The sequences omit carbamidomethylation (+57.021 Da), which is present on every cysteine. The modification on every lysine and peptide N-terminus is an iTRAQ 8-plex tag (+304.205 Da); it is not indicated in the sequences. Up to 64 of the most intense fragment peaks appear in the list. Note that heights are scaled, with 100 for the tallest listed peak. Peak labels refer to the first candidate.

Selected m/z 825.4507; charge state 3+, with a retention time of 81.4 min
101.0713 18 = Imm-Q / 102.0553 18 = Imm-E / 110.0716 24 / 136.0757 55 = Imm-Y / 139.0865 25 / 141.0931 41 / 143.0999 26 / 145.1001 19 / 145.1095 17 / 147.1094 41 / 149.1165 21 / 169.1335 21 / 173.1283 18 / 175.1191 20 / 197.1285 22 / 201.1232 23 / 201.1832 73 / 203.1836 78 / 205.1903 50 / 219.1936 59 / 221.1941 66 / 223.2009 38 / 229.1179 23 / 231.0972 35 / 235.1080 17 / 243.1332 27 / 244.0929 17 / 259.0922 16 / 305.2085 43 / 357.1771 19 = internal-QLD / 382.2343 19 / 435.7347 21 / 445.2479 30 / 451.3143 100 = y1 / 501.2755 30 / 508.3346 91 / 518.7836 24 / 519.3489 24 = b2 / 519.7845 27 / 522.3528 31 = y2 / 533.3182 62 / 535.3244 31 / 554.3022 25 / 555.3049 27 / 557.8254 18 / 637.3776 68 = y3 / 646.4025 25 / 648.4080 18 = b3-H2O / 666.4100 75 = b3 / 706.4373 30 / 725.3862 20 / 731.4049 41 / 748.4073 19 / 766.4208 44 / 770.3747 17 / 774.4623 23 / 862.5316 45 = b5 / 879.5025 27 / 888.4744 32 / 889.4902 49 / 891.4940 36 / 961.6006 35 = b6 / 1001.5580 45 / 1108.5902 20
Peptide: TLFPVVLEQLDDYN(deam)AK [moderate]

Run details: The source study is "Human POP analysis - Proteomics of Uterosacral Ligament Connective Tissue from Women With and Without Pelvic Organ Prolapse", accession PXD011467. Material from Homo sapiens was analysed. Sample conditions: material: uterosacral ligament connective tissue. The proteins were cleaved with trypsin. Instrument used: Q Exactive.